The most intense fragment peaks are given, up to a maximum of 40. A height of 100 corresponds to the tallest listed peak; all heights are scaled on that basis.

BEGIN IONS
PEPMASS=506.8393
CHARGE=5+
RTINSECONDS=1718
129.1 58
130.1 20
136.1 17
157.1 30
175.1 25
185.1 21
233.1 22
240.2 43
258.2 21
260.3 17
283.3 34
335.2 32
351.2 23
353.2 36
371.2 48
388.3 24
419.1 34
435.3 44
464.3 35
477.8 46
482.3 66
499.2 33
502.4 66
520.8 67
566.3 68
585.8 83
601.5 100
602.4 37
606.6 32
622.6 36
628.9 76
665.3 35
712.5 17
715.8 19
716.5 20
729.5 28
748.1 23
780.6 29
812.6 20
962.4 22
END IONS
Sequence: EKLEM(+15.99)EMEAARHEHQVMLM(+15.99)R
ID confidence: 0.40
Lower-ranked matches: EKLEMEM(+15.99)EAARHEHQVMLM(+15.99)R - 0.40; EKLEM(+15.99)EMEAARHEHQVM(+15.99)LMR - 0.10; EKLEMEM(+15.99)EAARHEHQVM(+15.99)LMR - 0.10
The site of the modification is ambiguous.
Protein match: Non-POU domain-containing octamer-binding protein (NONO, Q15233)
Matched peaks (top candidate):
y1-H2O	157.1
y1	175.1
b2-H2O	240.2
b2	258.2
b3-H2O	353.2
b3	371.2
y3	435.3
b4-H2O	482.3
y12^3+	499.2
y4	566.3
y14^3+	585.8
y15^3+	628.9
y5	665.3
y11^2+	712.5
y12^2+	748.1
y13^2+	812.6

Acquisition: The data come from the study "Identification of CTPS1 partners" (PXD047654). The sample under study is from Homo sapiens. The study asks which proteins associate with the CTP synthetase CTPS1. GFP-tagged CTPS1 or GFP alone was stably expressed in CTPS1-knockout HEK293T cells and pulled down with anti-GFP beads for interactor identification by LC-MS/MS, with four independent samples per bait. Experimental condition: strain: HEK293T; material: cells; extract: GFP-Trap immunoprecipitate, on-bead tryptic digest. The peptides come from proteins digested with trypsin. The instrument in this experiment was Orbitrap Fusion; ions were fragmented by HCD. The fragment scans are low resolution (about ±0.5 m/z).